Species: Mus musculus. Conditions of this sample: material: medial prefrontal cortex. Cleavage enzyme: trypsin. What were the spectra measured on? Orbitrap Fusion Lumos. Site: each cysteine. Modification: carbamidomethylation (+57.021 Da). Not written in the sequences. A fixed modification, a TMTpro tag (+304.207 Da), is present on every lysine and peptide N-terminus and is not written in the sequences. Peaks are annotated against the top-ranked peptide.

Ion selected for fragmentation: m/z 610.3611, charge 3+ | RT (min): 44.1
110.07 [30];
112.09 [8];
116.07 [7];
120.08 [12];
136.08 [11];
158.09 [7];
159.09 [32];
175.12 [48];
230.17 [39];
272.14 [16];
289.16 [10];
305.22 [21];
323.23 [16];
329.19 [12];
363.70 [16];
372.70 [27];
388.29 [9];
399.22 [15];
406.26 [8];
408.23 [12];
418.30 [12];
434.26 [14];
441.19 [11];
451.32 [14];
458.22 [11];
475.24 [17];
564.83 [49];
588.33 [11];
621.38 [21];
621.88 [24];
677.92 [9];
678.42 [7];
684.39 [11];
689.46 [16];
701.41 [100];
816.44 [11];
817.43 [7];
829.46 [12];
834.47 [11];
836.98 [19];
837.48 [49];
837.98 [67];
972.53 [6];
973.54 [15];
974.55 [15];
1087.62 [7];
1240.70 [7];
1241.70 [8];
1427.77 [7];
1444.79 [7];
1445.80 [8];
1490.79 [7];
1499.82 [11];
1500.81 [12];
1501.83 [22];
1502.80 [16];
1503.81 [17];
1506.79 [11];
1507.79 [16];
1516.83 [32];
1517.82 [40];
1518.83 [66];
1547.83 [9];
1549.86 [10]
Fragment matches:
ion	m/z
immonium R-NH3	112.09
immonium F	120.08
y1-NH3	158.09
immonium W	159.09
y1	175.12
y2-NH3	272.14
y2	289.16
intact tag	305.22
a1	406.26
b1	434.26
y3-NH3	458.22
y3	475.24
b4 2+	564.83
y4	588.33
b5 2+	621.38
b5 2+ isotope	621.88
b6 2+	677.92
y5-NH3	684.39
y5	701.41
y6	816.44
Rank 1: EKFDLIWNR
Probability correct: 99%
Modifications: only the fixed ones; Monoisotopic mass: 1828.0492 Da; Precursor mass error: +6.7 ppm; Bond coverage: 7 of 8; Protein: ATP synthase mitochondrial F1 complex assembly factor 1 (Atpaf1, Q811I0); Residues: 178-186; Species: Mus musculus; Neutral mass: 1828.061 Da; Residues the ladder does not order: K2-F3